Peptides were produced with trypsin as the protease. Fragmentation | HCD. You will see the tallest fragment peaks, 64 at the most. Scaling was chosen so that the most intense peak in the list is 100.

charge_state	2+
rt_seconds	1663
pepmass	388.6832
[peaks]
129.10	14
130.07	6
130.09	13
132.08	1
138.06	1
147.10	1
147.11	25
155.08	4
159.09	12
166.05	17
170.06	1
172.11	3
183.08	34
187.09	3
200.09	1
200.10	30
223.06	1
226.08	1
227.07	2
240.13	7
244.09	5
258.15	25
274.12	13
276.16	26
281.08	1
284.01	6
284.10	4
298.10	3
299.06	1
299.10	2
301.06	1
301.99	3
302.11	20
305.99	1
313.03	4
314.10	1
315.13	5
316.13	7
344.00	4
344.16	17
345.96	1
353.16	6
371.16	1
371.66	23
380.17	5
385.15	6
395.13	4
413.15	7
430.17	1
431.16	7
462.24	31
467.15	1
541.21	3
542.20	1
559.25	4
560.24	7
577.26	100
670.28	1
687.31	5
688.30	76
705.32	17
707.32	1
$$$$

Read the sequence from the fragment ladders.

The precursor appears at m/z 388.6832 with charge 2+; its neutral mass is 775.352 Da.

Stepping through the y ions from the C-terminus, beginning from water plus a proton (19.018):
y1 147.11: +128.09 = K
y2 276.16: +129.05 = E
y3 462.24: +186.08 = W
y4 577.26: +115.02 = D
y5 705.32: +128.06 = Q
End of the y ladder to MH+: 71.04 = A

b ladder, read from the N-terminal end, beginning with a proton (1.007):
b2 200.10: +199.09 = a gap (could be A + Q, in either order)
b3 315.13: +115.03 = D
Last b ion to MH+ minus water: 443.22 = an unresolved gap

Matched to AQDWEK, 775.350 Da calc.

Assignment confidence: secure, 98%
Fragment assignments: 147.11 -> y1 | 276.16 -> y2 | 462.24 -> y3 | 577.26 -> y4 | 705.32 -> y5 | 353.16 -> y5^2 | 200.10 -> b2 | 315.13 -> b3 | 129.10 -> y1-H2O | 130.09 -> y1-NH3 | 258.15 -> y2-H2O | 560.24 -> y4-NH3 | 687.31 -> y5-H2O | 688.30 -> y5-NH3 | 344.16 -> y5-H2O^2 | 183.08 -> b2-NH3 | 298.10 -> b3-NH3 | 172.11 -> a2 | 380.17 -> prec-NH3^2 | 244.09 -> int. QD | 274.12 -> int. DW-CO | 302.11 -> int. DW | 316.13 -> int. WE | 413.15 -> int. DWE-H2O | 430.17 -> int. QDW | 431.16 -> int. DWE | 159.09 -> imm. W